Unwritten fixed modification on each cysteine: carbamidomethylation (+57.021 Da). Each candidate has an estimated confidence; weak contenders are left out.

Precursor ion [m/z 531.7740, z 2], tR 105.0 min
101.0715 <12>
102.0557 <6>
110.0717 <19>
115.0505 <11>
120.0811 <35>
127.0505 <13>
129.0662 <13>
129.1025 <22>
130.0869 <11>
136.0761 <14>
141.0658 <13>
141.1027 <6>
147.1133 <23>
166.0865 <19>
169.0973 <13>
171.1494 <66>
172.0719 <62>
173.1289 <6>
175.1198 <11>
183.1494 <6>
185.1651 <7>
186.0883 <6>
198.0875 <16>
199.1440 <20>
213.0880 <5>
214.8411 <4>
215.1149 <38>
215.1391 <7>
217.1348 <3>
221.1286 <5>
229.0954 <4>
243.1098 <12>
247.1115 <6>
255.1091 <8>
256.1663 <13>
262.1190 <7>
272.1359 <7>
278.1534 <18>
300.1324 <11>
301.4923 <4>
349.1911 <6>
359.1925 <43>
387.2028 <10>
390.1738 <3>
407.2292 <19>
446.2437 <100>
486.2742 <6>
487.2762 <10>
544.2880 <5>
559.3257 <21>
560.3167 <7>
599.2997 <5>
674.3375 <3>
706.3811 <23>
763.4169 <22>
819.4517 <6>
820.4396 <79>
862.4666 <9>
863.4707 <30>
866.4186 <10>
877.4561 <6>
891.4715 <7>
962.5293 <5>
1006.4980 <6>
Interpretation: GGGAGGFLPAMK, probability 99%
Mods: none
Precursor error: +0.6 ppm
Intensity explained: 54%
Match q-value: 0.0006
From protein: RNA-splicing ligase RtcB homolog (RTCB, F1NYI3)
Residues: 56-67
Taxon: Gallus gallus
Stretches of unproven order: G6-F7
Fragment ions: internal-GA-CO 101.0715, b2+ 115.0505, Imm-F 120.0811, internal-GA 129.0662, y1-H2O+ 129.1025, y1-NH3+ 130.0869, internal-PA-CO 141.1027, y1+ 147.1133, internal-PA 169.0973, b3+ 172.0719, internal-GGA 186.0883, a4+ 215.1149, b4+ 243.1098, internal-GGF 262.1190, a5+ 272.1359, y2+ 278.1534, b5+ 300.1324, y3+ 349.1911, y4+ 446.2437, y5+ 559.3257, b8-H2O+ 599.2997, y7+ 763.4169, y8+ 820.4396, y9+ 891.4715
Probably mixed in: VVGVFTVPDK [z=2] - b2+ 199.1440, b3+ 256.1663, y3+ 359.1925, y6+ 706.3811, y8+ 862.4666

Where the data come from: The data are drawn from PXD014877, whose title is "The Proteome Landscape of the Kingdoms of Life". Recorded for this sample: organism: Gallus gallus; fraction: high-pH fraction 7. Digestion of the proteins employed trypsin. Peptides were fragmented with HCD and the spectra were recorded on Q Exactive.